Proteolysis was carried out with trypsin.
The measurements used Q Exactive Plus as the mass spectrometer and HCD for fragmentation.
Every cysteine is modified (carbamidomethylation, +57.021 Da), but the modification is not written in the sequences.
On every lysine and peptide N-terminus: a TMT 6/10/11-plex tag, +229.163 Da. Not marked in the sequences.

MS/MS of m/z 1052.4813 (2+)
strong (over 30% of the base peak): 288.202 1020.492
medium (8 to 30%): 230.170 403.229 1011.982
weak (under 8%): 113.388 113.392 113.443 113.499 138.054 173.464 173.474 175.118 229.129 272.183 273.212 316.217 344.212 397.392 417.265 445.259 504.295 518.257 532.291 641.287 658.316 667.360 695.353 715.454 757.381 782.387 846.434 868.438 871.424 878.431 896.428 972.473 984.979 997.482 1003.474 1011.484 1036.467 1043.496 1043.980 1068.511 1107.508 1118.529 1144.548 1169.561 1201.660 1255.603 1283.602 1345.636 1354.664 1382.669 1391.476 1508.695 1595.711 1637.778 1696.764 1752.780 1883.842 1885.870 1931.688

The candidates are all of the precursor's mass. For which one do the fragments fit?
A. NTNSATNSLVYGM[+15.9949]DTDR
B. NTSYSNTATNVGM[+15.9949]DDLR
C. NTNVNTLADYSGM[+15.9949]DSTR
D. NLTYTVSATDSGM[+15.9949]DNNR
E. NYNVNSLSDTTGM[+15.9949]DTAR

B, peptide NTSYSNTATNVGM[+15.9949]DDLR. Looking at matched b and y ions, we get 3 for A, 17 for B, 3 for C, 2 for D and 2 for E.

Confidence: high
Ions assigned:
prec-CH4SO++: 1020.492
y2: 288.202
y3: 403.229
whole tag: 230.170
b1: 344.212
b7: 997.482
b4: 695.353
y1: 175.118
b3: 532.291
b10: 1283.602
b2: 445.259
b5: 782.387
y13-CH4SO: 1345.636
b8: 1068.511
prec-NH3++: 1043.980
b11: 1382.669
b9: 1169.561
y8-CH4SO: 871.424
a1: 316.217
b6: 896.428
a2: 417.265
b15-CH4SO: 1752.780
y9-CH4SO: 972.473
a4: 667.360
y11-CH4SO: 1144.548
y16-CH4SO: 1696.764
a3: 504.295
y6-CH4SO: 658.316
y7-CH4SO: 757.381
y4: 518.257
y14-CH4SO: 1508.695
a6: 868.438
y10: 1107.508
y9: 1036.467
a10: 1255.603